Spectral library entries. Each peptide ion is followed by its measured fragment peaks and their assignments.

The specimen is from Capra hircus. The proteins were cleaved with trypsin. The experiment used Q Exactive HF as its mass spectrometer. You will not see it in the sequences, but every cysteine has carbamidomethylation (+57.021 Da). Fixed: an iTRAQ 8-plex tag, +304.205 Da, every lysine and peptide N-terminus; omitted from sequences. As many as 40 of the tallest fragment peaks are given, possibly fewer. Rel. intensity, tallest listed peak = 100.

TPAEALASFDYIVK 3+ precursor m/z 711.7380
102.055(8.7) "imm E"
136.076(56.6) "imm Y"
139.087(9.4)
147.110(16.6)
159.077(10.5)
201.182(19.8)
203.184(17.9)
205.191(11.2)
207.113(15.8)
219.192(17.3)
221.194(18.9)
223.201(9.6)
227.433(9.4)
235.108(13.7)
249.160(8.4)
251.104(7.4)
263.104(10.7)
298.140(15.2) "int. PAE"
305.207(14.0)
350.135(19.2)
352.197(26.7)
362.229(8.4)
369.179(10.8)
387.717(35.8)
388.248(25.8)
406.255(68.6) "b1"
444.257(15.7)
451.314(69.2) "y1"
550.382(68.5) "y2"
574.343(13.5) "b3"
663.468(19.9) "y3"
703.388(59.3) "b4"
756.418(7.3) "b5-18"
774.427(100.0) "b5"
826.527(8.9) "y4"
887.508(25.8) "b6"
941.561(8.9) "y5"
958.541(10.2) "b7"
1027.571(11.0) "b8-18"
1307.672(8.5) "b10"
Confidence: near certain, 99%

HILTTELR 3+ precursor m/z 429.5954
101.071(6.7)
110.071(100.0) "imm H"
112.087(5.8) "imm R-17"
139.087(5.7)
141.092(13.0)
143.104(6.6)
145.100(10.9)
147.109(14.4)
149.117(6.1)
152.607(7.2)
153.107(59.9)
158.093(11.4) "y1-17"
159.104(7.1)
163.112(6.1)
175.120(31.6) "y1"
183.114(8.1)
197.129(5.7) "int. LT-18"
201.180(9.3)
207.640(12.0)
215.140(6.1) "int. LT"
219.191(8.6)
221.637(43.4) "b1^2"
224.643(6.0)
271.178(10.0) "y2-17"
288.204(28.2) "y2"
305.208(17.3)
362.229(13.2)
376.247(11.2) "b4-18^2"
414.273(19.6) "a1"
431.251(9.7)
442.268(50.9) "b1"
449.259(11.5)
466.287(7.8)
472.211(6.9)
518.292(8.3) "y4"
559.313(5.9)
577.322(17.9)
619.344(27.7) "y5"
732.426(27.7) "y6"
759.430(7.2)
Confidence: near certain, 99%

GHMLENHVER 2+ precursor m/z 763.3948
110.071(56.1) "imm H"
169.639(10.3)
171.303(19.1)
171.352(14.9)
171.418(13.2)
175.120(51.9) "y1"
200.614(10.4)
201.182(33.9)
203.183(16.0)
219.191(18.7)
227.427(24.4)
237.137(10.7) "int. HV"
252.109(13.2) "int. NH"
304.160(19.2) "y2"
361.229(30.6)
362.232(31.8) "b1"
403.233(16.4) "y3"
470.297(16.5)
498.284(13.4)
499.292(18.1) "b2"
540.289(13.8) "y4"
629.329(14.8)
654.334(28.5) "y5"
743.415(18.7) "b4"
783.375(15.0) "y6"
791.345(11.6)
896.465(28.0) "y7"
954.019(10.5)
985.501(16.3)
1027.505(30.4) "y8"
1040.394(10.8)
1047.461(18.7)
1164.564(26.3) "y9"
1204.565(17.9)
1221.580(100.0)
1379.678(11.6)
1538.629(11.0)
Confidence: near certain, 99%

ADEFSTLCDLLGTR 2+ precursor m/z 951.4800
139.087(10.2)
145.100(18.4)
147.109(26.2)
158.092(14.1) "y1-17"
163.111(10.6)
175.119(61.2) "y1"
201.181(47.0)
203.183(38.1)
205.190(24.1)
219.192(14.4)
221.195(11.4)
223.201(10.2)
276.065(22.9) "int. CD"
304.224(17.8)
305.209(14.3) "cleaved tag"
316.162(15.3) "y3-17"
333.189(15.0) "y3"
348.250(10.8) "a1"
376.246(67.0) "b1"
389.148(22.6) "int. LCD"
446.274(18.2) "y4"
491.273(94.6) "b2"
559.356(100.0) "y5"
620.311(27.3) "b3"
674.381(10.0) "y6"
767.385(14.5) "b4"
834.414(11.0) "y7"
948.503(10.7)
1048.548(12.3) "y9"
1135.571(12.6) "y10"
1136.576(19.4)
1283.640(28.9)
1344.607(15.8)
1394.692(17.6)
1411.680(16.2) "y12"
1412.695(46.9)
1527.722(32.8)
1580.740(10.6)
1597.764(10.2)
1598.755(78.3)
Confidence: near certain, 99%